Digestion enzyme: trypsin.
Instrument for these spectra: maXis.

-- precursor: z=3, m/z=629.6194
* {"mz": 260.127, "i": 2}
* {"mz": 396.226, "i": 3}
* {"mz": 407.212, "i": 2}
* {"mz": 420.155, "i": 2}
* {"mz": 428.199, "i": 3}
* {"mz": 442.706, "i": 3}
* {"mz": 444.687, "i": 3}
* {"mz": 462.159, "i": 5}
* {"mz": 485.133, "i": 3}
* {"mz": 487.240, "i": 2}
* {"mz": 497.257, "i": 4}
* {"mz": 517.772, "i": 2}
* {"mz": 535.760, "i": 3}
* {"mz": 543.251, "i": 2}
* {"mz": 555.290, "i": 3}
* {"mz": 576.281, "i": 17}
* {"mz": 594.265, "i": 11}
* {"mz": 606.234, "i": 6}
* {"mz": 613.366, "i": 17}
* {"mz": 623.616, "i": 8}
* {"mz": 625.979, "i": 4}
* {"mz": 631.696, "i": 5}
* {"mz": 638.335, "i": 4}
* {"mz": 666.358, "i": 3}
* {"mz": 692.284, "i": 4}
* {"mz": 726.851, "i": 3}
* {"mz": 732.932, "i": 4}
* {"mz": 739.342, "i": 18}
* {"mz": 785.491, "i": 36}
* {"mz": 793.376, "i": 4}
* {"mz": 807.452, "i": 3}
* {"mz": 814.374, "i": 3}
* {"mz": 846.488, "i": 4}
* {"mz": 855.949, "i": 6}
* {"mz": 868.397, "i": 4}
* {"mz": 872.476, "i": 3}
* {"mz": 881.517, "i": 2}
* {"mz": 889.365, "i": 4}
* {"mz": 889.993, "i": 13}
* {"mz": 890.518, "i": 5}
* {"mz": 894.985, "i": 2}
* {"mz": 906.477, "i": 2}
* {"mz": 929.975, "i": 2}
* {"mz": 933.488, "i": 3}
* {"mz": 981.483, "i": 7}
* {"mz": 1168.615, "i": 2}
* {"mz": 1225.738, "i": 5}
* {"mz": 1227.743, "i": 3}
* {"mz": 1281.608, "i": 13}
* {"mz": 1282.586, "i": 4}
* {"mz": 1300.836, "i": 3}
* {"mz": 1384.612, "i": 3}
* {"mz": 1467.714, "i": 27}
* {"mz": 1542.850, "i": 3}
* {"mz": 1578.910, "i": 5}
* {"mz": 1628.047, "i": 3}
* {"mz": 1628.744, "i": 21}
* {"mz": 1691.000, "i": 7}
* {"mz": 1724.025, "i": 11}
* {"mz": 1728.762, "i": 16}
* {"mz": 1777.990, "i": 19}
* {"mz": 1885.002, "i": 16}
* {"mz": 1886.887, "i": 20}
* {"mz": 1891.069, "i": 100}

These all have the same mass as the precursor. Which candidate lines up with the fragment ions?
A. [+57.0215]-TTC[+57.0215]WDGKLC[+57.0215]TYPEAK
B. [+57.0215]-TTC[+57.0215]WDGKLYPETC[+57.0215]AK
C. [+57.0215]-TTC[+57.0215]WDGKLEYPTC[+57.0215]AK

Choice C, [+57.0215]-TTC[+57.0215]WDGKLEYPTC[+57.0215]AK. How many b and y ions does each candidate match? 10 for A, 10 for B and 12 for C.

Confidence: 85%
Assignments: 260.13 b2+; 420.16 b3+; 444.69 b7-H2O++; 543.25 y13+++; 555.29 y9++; 576.28 y5+; 606.23 b4+; 623.62 precursor-H2O+++; 739.34 y6+; 814.37 y13++; 868.40 y7+; 889.37 b7-NH3+; 981.48 y8+; 1281.61 y11+; 1467.71 y12+; 1728.76 y14+